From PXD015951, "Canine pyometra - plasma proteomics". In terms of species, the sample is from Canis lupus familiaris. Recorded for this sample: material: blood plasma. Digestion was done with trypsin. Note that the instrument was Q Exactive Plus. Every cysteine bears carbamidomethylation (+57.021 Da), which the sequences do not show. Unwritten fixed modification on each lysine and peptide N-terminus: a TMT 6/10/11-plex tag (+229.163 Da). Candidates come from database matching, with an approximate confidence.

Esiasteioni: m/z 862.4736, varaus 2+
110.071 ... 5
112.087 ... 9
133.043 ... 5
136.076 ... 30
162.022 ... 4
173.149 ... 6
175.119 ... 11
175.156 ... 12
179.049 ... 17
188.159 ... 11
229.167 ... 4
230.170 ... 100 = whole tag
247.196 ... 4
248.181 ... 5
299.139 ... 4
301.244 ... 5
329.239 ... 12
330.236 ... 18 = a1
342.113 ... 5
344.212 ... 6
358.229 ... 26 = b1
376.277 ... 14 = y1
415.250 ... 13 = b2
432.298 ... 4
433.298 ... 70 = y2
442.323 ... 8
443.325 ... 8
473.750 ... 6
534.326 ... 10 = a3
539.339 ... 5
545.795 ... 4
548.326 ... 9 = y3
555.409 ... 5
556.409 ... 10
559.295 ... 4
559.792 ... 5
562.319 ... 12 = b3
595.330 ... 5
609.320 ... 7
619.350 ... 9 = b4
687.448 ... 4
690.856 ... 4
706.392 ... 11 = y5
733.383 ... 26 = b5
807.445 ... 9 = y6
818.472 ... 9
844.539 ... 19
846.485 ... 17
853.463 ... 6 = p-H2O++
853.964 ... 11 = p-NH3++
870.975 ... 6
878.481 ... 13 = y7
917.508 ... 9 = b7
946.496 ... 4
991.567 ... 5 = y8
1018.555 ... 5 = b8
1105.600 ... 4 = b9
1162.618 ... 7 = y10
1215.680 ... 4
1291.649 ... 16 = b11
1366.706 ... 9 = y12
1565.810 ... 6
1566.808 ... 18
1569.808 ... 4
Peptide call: QGFGNIATSADGK
ID confidence: 99%
Mods: only the fixed ones; Formula: C69[13C]8H124N18[15N]2O24; Calculated mass: 1722.9306 Da; Precursor error: +1.2 ppm; Intensity explained: 56%; Backbone bonds with an ion: 12 of 12